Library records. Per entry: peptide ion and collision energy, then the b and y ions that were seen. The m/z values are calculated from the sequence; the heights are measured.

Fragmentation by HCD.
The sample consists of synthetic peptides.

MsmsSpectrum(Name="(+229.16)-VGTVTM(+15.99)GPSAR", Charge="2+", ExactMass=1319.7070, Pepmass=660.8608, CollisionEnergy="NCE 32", data=[(175.119, 77, "y1"), (246.156, 11, "y2"), (329.239, 100, "b1"), (386.260, 22, "b2"), (430.241, 12, "y4"), (487.262, 16, "y5"), (487.308, 17, "b3"), (586.376, 48, "b4"), (634.298, 5, "y6"), (687.424, 47, "b5"), (735.345, 12, "y7"), (834.459, 37, "b6"), (891.481, 33, "b7"), (935.461, 7, "y9"), (992.483, 78, "y10"), (1075.566, 8, "b9"), (1146.603, 18, "b10")])

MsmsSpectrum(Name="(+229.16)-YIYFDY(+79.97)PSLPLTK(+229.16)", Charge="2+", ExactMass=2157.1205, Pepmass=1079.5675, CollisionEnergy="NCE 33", data=[(376.276, 29, "y1"), (393.234, 46, "b1"), (477.323, 24, "y2"), (506.318, 52, "b2"), (590.407, 3, "y3"), (669.381, 34, "b3"), (687.460, 100, "y4"), (800.544, 8, "y5"), (816.449, 19, "b4"), (887.576, 4, "y6"), (931.476, 59, "b5"), (984.629, 42, "y7"), (1174.506, 26, "b6"), (1227.659, 21, "y8"), (1342.686, 9, "y9"), (1358.591, 3, "b8"), (1471.675, 12, "b9"), (1489.754, 12, "y10"), (1652.817, 12, "y11"), (1681.812, 2, "b11"), (1765.901, 5, "y12")])

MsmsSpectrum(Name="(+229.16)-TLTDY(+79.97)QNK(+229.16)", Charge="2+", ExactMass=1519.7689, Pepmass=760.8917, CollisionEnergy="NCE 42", data=[(331.218, 100, "b1"), (376.276, 81, "y1"), (444.302, 54, "b2"), (490.319, 39, "y2"), (545.350, 12, "b3"), (618.377, 17, "y3"), (660.377, 80, "b4"), (861.407, 19, "y4"), (903.406, 8, "b5"), (1031.465, 7, "b6"), (1077.482, 11, "y6"), (1145.508, 7, "b7")])

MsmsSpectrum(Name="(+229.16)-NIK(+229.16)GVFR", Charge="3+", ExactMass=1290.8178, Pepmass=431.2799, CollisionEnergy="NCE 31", data=[(175.119, 60, "y1"), (322.187, 3, "y2"), (344.213, 12, "b1"), (407.781, 16, "b3^2"), (418.271, 10, "y5^2"), (436.292, 52, "b4^2"), (457.297, 5, "b2"), (474.813, 14, "y6^2"), (478.277, 8, "y4"), (485.826, 100, "b5^2"), (559.360, 66, "b6^2")])

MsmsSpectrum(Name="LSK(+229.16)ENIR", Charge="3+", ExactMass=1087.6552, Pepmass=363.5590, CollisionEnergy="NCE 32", data=[(175.119, 34, "y1"), (201.123, 4, "b2"), (288.203, 14, "y2"), (402.246, 12, "y3"), (444.777, 34, "y5^2"), (488.293, 100, "y6^2"), (531.289, 13, "y4")])

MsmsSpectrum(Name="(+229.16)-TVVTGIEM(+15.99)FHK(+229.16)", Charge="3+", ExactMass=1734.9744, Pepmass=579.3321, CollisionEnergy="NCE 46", data=[(257.171, 40, "y2^2"), (330.705, 5, "y3^2"), (331.218, 35, "b1"), (376.276, 100, "y1"), (430.286, 70, "b2"), (513.335, 48, "y2"), (529.355, 51, "b3"), (630.402, 26, "b4"), (660.403, 13, "y3"), (687.424, 82, "b5"), (800.508, 18, "b6"), (929.551, 14, "b7")])

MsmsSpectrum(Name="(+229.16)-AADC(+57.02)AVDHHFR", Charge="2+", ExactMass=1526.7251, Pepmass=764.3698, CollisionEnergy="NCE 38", data=[(175.119, 19, "y1"), (301.207, 20, "b1"), (322.187, 12, "y2"), (459.246, 10, "y3"), (487.271, 37, "b3"), (535.250, 13, "b8^2"), (596.305, 100, "y4"), (647.302, 8, "b4"), (718.339, 15, "b5"), (932.435, 62, "b7"), (1041.468, 13, "y8"), (1069.493, 10, "b8")])

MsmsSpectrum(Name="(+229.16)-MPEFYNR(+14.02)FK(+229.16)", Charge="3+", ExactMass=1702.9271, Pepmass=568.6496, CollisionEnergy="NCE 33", data=[(262.176, 1, "y2^2"), (347.234, 3, "y3^2"), (361.211, 46, "b1"), (376.276, 20, "y1"), (404.256, 2, "y4^2"), (485.787, 2, "y5^2"), (523.344, 34, "y2"), (559.321, 42, "y6^2"), (587.306, 30, "b3"), (591.302, 10, "b7^2"), (623.843, 1, "y7^2"), (664.837, 4, "b8^2"), (672.369, 100, "y8^2"), (734.374, 22, "b4"), (897.438, 6, "b5"), (1011.481, 5, "b6")])

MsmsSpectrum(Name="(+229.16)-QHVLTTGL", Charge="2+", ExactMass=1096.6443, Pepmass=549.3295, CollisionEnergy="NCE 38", data=[(132.102, 6, "y1"), (189.123, 12, "y2"), (290.171, 7, "y3"), (354.224, 17, "b4^2"), (358.229, 19, "b1"), (391.219, 2, "y4"), (404.748, 4, "b5^2"), (455.271, 1, "b6^2"), (483.782, 1, "b7^2"), (495.288, 100, "b2"), (594.356, 41, "b3"), (707.440, 15, "b4"), (808.488, 3, "b5")])

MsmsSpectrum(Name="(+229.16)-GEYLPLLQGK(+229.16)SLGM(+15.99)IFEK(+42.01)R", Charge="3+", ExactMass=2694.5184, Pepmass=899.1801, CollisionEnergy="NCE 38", data=[(175.119, 40, "y1"), (287.192, 10, "b1"), (311.171, 1, "y4^2"), (345.224, 71, "y2"), (416.234, 46, "b2"), (474.267, 8, "y3"), (579.298, 69, "b3"), (621.336, 11, "y4"), (692.382, 100, "b4"), (734.420, 10, "y5"), (748.429, 2, "y10^2"), (776.940, 3, "y11^2"), (779.474, 21, "b10^2"), (789.434, 8, "b5"), (822.990, 17, "b11^2"), (840.969, 3, "y12^2"), (879.532, 17, "b12^2"), (897.511, 2, "y13^2"), (902.518, 33, "b6"), (908.043, 13, "b13^2"), (938.476, 4, "y7"), (981.560, 6, "b14^2"), (1002.579, 6, "y15^2"), (1015.603, 13, "b7"), (1111.637, 3, "b16^2"), (1138.593, 4, "y9"), (1143.661, 8, "b8"), (1176.158, 3, "b17^2"), (1200.683, 3, "b9")])